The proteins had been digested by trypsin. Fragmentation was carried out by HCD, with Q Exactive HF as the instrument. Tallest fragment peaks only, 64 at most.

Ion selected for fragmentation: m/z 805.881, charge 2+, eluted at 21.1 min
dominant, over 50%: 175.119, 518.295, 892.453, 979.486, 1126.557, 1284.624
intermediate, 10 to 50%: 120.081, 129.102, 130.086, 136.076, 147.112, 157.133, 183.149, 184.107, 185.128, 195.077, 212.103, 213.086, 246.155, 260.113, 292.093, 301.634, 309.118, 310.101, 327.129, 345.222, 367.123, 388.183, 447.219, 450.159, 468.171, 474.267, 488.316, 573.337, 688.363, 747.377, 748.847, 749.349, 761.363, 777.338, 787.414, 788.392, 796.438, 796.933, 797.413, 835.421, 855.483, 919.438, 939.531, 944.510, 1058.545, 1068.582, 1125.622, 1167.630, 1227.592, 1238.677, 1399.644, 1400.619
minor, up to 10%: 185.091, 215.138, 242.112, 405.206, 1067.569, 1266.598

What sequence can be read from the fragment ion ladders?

Precursor at m/z 805.881 and 2+, hence neutral mass 1609.747 Da.

y ladder, read from the C-terminal end, beginning with water plus a proton (19.018):
y1 175.119: +156.101 = R
y2 246.155: +71.036 = A
y3 345.222: +99.067 = V
y4 474.267: +129.045 = E
y5 573.337: +99.070 = V
y6 688.363: +115.026 = D
y7 835.421: +147.058 = F
y8 892.453: +57.032 = G
y9 979.486: +87.033 = S
y10 1126.557: +147.071 = F
y11 1227.592: +101.035 = T
y12 1284.624: +57.032 = G
y13 1399.644: +115.020 = D
What remains between the final y ion and the whole peptide (MH+)? 211.11 = a gap (could be N + P, in either order)

From a start of one proton (1.007), the b ions read from the N-terminal end:
b2 212.103: +211.096 = a gap (could be N + P, in either order)
b3 327.129: +115.026 = D

So far the sequence reads {211.096}DGTFSGFDVEVAR, with masses in place of the unread parts.

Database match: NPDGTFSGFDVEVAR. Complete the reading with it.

211.096 = NP (calculated 211.096)
Total: 1609.737 Da calculated, 1609.747 Da from the precursor.

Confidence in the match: 0.90
Fragment ions:
979.486  y9
175.119  y1
892.453  y8
1126.557  y10
1284.624  y12
573.337  y5
212.103  b2
195.077  b2-NH3
688.363  y6
120.081  imm F
310.101  b3-NH3
1227.592  y11
474.267  y4
1399.644  y13
835.421  y7
749.349  y14 2+ isotope
468.171  b5-NH3
748.847  y14 2+
309.118  b3-H2O
213.086  internal PD
345.222  y3
184.107  a2
246.155  y2
327.129  b3
367.123  b4-NH3
1266.598  y12-H2O
185.091  internal PD-CO